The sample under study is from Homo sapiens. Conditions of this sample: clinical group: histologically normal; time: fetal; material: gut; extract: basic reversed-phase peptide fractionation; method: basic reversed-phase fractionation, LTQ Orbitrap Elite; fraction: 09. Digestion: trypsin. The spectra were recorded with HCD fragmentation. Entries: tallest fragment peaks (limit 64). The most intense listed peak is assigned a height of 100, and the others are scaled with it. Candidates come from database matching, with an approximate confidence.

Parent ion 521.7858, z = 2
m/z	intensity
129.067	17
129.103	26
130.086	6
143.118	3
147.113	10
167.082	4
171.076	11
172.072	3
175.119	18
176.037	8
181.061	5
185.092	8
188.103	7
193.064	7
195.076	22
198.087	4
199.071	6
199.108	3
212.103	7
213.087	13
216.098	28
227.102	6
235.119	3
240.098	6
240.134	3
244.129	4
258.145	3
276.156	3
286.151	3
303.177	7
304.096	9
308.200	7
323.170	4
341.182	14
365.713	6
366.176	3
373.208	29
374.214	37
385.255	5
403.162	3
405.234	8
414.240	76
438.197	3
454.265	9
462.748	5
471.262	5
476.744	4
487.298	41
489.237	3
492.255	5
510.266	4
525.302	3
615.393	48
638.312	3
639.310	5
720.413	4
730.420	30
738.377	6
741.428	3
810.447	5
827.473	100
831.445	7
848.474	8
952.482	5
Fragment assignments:
- y1 +R, 175.119
- y2 +Q, 303.177
- y3 +A, 374.214
- y4 +I, 487.298
- y5 +K, 615.393
- y5++, 308.200
- y6 +D, 730.420
- y6++, 365.713
- y7 +P, 827.473
- y7++, 414.240
- y8++ +N, 471.262
- b2 +TN, 216.098
- y2-NH3, 286.151
- y7-NH3, 810.447
- y7-H2O++, 405.234
- y8-NH3++, 462.748
- b2-H2O, 198.087
- b2-NH3, 199.071
- a2, 188.103
- int(PD-CO), 185.092
- int(NP), 212.103
- int(PD), 213.087
- int(DK), 244.129
- int(PDK), 341.182
- int(PDKI), 454.265
- int(PDKIA), 525.302
Ranked matches: {"TNPDKIAQR": "99%"}
PTMs: none; Molecular formula: C43H75N15O15; Intensity explained: 66%; From protein: Pleckstrin homology domain-containing family A member 6 (PLEKHA6, Q9Y2H5); Location: 303-311; Measured neutral mass: 1041.557 Da; Residues whose order the peaks leave open: none